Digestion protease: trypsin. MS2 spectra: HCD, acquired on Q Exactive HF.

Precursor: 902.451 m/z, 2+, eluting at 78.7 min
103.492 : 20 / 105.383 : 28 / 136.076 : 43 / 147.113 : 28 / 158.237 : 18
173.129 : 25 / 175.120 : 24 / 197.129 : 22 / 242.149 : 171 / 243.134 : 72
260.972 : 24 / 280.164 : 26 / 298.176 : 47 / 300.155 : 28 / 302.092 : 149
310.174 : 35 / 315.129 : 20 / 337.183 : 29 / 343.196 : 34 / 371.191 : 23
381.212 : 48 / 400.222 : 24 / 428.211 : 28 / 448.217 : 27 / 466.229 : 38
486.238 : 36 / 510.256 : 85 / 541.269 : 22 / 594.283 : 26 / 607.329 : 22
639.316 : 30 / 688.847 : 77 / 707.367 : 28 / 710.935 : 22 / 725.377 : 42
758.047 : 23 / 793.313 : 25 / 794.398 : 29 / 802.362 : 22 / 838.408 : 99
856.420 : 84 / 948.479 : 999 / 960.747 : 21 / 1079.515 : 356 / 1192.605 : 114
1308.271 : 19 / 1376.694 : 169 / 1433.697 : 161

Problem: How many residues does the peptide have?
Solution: Residues: 18.

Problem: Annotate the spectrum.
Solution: 147.11 = y1 +K, 310.17 = y2 +Y, 381.21 = y3 +A, 510.26 = y4 +E, 794.40 = y7 +GQV, 948.48 = y9 +PG, 1079.52 = y10 +M, 1192.61 = y11 +L, 1376.69 = y13 +PS, 688.85 = y13²⁺, 1433.70 = y14 +G, 838.41 = y16²⁺ +LE, 242.15 = b3 +GAL, 371.19 = b4 +E, 428.21 = b5 +G, 725.38 = b8 +PSL, 856.42 = b9 +M, 466.23 = y9-NH3²⁺, 594.28 = b7-H2O, 707.37 = b8-H2O, 343.20 = a4, 243.13 = LE internal, 280.16 = PSL-H2O internal, 298.18 = PSL internal, 300.16 = LEG internal, 136.08 = Y immonium

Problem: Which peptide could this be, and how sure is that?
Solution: GALEGPSLMPGGQVEAYK [near certain]

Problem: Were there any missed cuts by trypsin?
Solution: None.

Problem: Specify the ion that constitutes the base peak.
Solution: At m/z 948.479 the ion is y9, which denotes the last 9 residues (PGGQVEAYK), charge 1+.